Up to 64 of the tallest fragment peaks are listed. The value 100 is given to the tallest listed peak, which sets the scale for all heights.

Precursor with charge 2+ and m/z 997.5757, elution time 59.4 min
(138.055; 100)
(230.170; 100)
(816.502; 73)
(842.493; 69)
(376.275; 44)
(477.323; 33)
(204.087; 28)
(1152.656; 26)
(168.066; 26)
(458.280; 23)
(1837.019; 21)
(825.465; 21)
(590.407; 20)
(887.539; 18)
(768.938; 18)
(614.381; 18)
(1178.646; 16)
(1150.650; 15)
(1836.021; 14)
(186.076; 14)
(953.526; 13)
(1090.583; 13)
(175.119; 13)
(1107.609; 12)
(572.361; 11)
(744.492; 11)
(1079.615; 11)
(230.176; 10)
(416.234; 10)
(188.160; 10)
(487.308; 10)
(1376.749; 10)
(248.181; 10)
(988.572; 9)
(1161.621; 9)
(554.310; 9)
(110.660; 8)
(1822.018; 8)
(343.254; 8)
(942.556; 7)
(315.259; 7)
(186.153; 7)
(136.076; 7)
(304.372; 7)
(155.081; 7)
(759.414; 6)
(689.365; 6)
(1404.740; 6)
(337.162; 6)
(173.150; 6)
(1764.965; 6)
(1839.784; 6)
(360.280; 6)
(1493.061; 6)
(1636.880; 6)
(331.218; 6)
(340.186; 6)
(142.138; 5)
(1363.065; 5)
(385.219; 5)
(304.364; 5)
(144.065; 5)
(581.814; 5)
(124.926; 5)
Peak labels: 230.170 (whole tag); 315.259 (a1+); 337.162 (internal-GAHA); 340.186 (internal-PEL); 343.254 (b1+); 376.275 (y1+); 385.219 (internal-DRL); 458.280 (b2+); 477.323 (y2+); 554.310 (b8++); 590.407 (y3+); 614.381 (b3+); 759.414 (b12++); 768.938 (y12++); 816.502 (y5+); 825.465 (b5-NH3+); 842.493 (b5+); 887.539 (y6+); 953.526 (b7-NH3+); 988.572 (parent-H2O++); 1079.615 (a8+); 1090.583 (b8-NH3+); 1107.609 (b8+); 1150.650 (a9+); 1152.656 (y9+); 1161.621 (b9-NH3+); 1178.646 (b9+); 1376.749 (a11+); 1404.740 (b11+)
Leading candidate: [+229.1629]-IDRLDGAHAPELTK[+229.1629]
Estimated probability: 99%
Other possibilities: none
PTMs: a TMT 6/10/11-plex tag on the N-terminus and a TMT 6/10/11-plex tag on K14
Formula: C82[13C]8H150N22[15N]2O26
Calculated mass: 1993.1362 Da
Bonds covered: 9 of 13
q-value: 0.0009
Source protein: Glutaredoxin-3 (GLRX3, O76003)
Position in protein: 97-110
Stretches of unproven order: L4-D5, G6-H8, P10-E11

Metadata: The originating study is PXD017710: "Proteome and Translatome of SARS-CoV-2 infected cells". Organism of origin: Homo sapiens. Experimental condition: run type: fraction series; material: cells; fraction: 4. Enzymatic digestion was performed using trypsin. Measured on Q Exactive HF (HCD).